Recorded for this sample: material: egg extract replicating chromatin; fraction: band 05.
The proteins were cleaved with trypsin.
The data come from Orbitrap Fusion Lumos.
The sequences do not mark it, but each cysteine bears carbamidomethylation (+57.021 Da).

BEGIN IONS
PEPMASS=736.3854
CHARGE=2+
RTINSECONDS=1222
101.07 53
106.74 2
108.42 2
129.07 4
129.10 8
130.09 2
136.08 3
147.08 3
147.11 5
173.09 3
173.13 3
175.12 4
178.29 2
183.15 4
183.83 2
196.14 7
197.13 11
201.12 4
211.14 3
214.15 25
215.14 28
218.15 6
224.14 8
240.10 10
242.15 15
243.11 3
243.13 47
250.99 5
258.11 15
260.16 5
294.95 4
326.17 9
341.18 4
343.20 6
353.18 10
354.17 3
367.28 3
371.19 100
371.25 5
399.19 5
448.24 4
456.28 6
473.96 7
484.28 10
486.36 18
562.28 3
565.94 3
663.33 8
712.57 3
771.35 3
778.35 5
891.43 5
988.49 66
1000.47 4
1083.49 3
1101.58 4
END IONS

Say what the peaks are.
147.11 is y1 | 218.15 is y2 | 448.24 is y4 | 562.28 is y5 | 663.33 is y6 | 778.35 is y7 | 891.43 is y8 | 988.49 is y9 | 1101.58 is y10 | 243.13 is b2 | 371.19 is b3 | 484.28 is b4 | 129.10 is y1-H2O | 130.09 is y1-NH3 | 201.12 is y2-NH3 | 353.18 is b3-H2O | 354.17 is b3-NH3 | 215.14 is a2 | 343.20 is a3 | 456.28 is a4 | 183.15 is internal-LP-CO | 211.14 is internal-LP | 214.15 is internal-QL-CO | 240.10 is internal-EQ-H2O | 242.15 is internal-QL | 258.11 is internal-EQ | 326.17 is internal-PLD | 101.07 is imm(Q)

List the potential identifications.
LEQLPLDTNTEAK
Confidence: 99%

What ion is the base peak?
The signal at m/z 371.19 is annotated b3: the first 3 residues (LEQ), charge 1+.